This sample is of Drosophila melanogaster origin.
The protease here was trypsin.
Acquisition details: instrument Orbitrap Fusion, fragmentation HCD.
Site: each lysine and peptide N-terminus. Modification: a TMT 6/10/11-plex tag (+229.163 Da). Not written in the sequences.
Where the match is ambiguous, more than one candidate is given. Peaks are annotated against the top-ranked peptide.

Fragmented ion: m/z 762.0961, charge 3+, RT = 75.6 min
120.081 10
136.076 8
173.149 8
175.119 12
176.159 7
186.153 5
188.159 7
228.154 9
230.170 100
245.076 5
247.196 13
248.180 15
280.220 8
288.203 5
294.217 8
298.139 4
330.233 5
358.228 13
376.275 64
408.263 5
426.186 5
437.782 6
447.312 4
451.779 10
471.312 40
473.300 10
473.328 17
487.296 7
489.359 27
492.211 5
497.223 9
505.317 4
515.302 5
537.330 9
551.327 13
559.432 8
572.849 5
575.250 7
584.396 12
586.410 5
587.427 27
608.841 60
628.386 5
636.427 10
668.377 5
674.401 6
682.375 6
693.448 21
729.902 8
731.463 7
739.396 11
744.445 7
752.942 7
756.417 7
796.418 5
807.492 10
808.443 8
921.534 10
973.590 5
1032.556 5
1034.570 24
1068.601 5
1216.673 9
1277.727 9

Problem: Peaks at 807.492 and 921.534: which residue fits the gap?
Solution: For a gap of 114.042, the match is asparagine (N), with residue mass 114.043.

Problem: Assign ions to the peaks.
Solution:
| m/z | ion |
|---|---|
| 376.275 | y1 +K |
| 489.359 | y2 +L |
| 636.427 | y3 +F |
| 693.448 | y4 +G |
| 807.492 | y5 +N |
| 921.534 | y6 +N |
| 1068.601 | y7 +F |
| 587.427 | b1 +K |
| 294.217 | b1^2+ |
| 408.263 | b3^2+ +PM |
| 451.779 | b4^2+ +S |
| 973.590 | b5 +A |
| 487.296 | b5^2+ |
| 551.327 | b6^2+ +Q |
| 1216.673 | b7 +D |
| 608.841 | b7^2+ |
| 682.375 | b8^2+ +F |
| 739.396 | b9^2+ +N |
| 796.418 | b10^2+ +N |
| 559.432 | a1 |
| 756.417 | precursor-NH3^3+ |
| 120.081 | imm F |
| 230.170 | intact tag |

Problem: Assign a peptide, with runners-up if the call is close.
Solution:
1. KPMSAQDFNNGFLK	99%

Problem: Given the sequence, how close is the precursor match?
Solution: Computed m/z 762.0957, giving +0.5 ppm error.

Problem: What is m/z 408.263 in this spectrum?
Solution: You are looking at b3^2+ at m/z 408.263, which corresponds to the first 3 residues (KPM), charge 2+.

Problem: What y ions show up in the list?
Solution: y1, y2, y3, y4, y5, y6 and y7.

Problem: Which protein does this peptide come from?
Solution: Methionyl-tRNA formyltransferase, mitochondrial (CG1750-RA, B3DNM1), residues 329 to 342 (other genes whose proteins hold it: 2).